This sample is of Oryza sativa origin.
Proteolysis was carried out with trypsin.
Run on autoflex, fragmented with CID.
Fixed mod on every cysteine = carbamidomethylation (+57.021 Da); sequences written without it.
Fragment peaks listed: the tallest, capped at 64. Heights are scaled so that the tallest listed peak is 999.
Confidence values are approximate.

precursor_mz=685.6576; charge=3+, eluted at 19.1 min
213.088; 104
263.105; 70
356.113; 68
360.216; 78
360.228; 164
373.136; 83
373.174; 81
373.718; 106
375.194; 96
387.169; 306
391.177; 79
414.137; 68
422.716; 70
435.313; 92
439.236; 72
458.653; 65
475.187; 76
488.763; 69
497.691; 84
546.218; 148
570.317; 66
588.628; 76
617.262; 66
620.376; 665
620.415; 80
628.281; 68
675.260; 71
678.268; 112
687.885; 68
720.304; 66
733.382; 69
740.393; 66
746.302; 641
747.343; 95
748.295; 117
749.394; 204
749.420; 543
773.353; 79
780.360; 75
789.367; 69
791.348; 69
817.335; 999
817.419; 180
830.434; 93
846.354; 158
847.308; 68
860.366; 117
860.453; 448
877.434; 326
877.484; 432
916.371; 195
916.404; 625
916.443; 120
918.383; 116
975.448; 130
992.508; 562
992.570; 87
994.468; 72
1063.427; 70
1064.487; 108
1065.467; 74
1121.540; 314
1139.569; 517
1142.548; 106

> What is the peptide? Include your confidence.
APDFDAEAVFDQEFINVK
ID confidence: 99%

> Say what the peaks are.
817.335 b8; 620.376 y5; 746.302 b7; 916.404 b9; 992.508 y8; 749.420 y6; 1139.569 y9; 860.453 y7-17; 877.484 y7; 877.434 y15-18^2; 360.228 y3; 546.218 b5; 213.088 internal-PD; 373.136 internal-DQE; 439.236 y7^2; 675.260 internal-PDFDAE; 617.262 b6

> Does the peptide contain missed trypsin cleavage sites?
None were missed.

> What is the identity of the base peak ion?
The ion observed at m/z 817.335 is b8. It represents the first 8 residues (APDFDAEA), charge 1+.